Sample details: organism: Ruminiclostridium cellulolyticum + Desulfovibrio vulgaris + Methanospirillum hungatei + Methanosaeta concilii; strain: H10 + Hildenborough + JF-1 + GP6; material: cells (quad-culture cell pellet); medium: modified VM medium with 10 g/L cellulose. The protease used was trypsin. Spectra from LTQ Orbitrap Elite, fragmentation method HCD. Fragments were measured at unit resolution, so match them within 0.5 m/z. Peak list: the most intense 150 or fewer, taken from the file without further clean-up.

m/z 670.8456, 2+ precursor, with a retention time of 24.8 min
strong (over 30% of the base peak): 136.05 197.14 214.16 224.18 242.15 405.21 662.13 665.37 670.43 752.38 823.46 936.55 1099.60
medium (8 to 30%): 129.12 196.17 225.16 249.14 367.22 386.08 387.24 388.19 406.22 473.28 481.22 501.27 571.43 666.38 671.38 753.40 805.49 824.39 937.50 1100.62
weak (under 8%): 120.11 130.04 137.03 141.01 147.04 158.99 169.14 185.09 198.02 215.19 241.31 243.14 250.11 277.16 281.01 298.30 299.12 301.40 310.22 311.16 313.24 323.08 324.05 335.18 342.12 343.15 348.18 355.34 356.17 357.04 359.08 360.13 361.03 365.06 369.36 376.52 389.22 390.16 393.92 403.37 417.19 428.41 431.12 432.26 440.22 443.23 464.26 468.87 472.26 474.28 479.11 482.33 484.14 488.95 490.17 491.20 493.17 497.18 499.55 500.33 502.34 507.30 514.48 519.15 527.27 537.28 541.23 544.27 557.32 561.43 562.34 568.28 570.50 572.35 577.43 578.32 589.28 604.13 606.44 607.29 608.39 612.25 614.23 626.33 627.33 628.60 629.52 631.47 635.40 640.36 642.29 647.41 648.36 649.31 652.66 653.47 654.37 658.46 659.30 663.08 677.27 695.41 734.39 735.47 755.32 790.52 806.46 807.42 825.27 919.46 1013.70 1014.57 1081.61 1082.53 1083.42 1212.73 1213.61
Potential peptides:
  QLYIASPSNGYK (secure, 99%)
Explained intensity: 62%
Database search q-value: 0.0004
Species: Ruminiclostridium cellulolyticum
Order not fixed by the main ion series: Y11-K12
Matched peaks: y1-H2O = 129.12; Y immonium = 136.05; a2 = 214.16; b2-H2O = 224.18; b2 = 242.15; y2 = 310.22; y3 = 367.22; b3-H2O = 387.24; b3 = 405.21; b3 iso1 = 406.22; y4-NH3 = 464.26; y4 = 481.22; y4 iso1 = 482.33; b4-H2O = 500.33; b4-NH3 = 501.27; b4-NH3 iso1 = 502.34; a5 = 561.43; y5 = 568.28; b5-H2O = 571.43; b5 = 589.28; y6-H2O = 647.41; b6-H2O = 658.46; p-H2O++ = 662.13; y6 = 665.37; y6 iso1 = 666.38; y7-H2O = 734.39; y7 = 752.38; y7 iso1 = 753.40; y8-H2O = 805.49; y8 = 823.46; y8 iso1 = 824.39; y9-NH3 = 919.46; y9 = 936.55; y9 iso1 = 937.50; y10-H2O = 1081.61; y10-NH3 = 1082.53; y10-NH3 iso1 = 1083.42; y10 = 1099.60; y10 iso1 = 1100.62; y11 = 1212.73; y11 iso1 = 1213.61